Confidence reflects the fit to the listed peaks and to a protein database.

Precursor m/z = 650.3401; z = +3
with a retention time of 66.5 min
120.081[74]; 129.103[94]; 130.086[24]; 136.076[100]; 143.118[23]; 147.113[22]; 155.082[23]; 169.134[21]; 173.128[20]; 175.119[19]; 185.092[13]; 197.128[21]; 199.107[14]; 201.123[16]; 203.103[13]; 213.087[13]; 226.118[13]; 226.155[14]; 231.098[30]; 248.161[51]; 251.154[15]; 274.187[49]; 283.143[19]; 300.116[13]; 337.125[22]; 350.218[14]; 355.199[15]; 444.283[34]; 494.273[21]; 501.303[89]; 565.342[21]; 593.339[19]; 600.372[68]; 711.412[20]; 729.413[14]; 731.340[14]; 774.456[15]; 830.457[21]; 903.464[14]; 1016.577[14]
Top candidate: DKLHVFYSETEVGPVTK (high)
Formula: C89H137N21O28; Calculated monoisotopic mass: 1947.9942 Da; Bonds covered: 10 of 16; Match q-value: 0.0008; Observed mass: 1947.998 Da
Annotation:
immonium F	120.081
y1-18	129.103
y1-17	130.086
immonium Y	136.076
y1	147.113
int(GP)	155.082
int(PV-28)	169.134
int(VT-28)	173.128
int(PV)	197.128
int(VT)	201.123
int(ET-28)	203.103
int(ET-18)	213.087
b2-18	226.118
int(ET)	231.098
y2	248.161
y5^2	251.154
int(LHV)	350.218
int(GPVT)	355.199
y4	444.283
b4	494.273
y5	501.303
a5	565.342
b5	593.339
y6	600.372
y7	729.413
y8	830.457
b7	903.464

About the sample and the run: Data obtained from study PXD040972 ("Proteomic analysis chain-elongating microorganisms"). The sample: organism: Clostridium kluyveri-dominated enrichment culture; material: cell pellet; medium: mineral medium. The peptides result from digestion with trypsin. The instrument in this experiment was Q Exactive; ions were fragmented by HCD.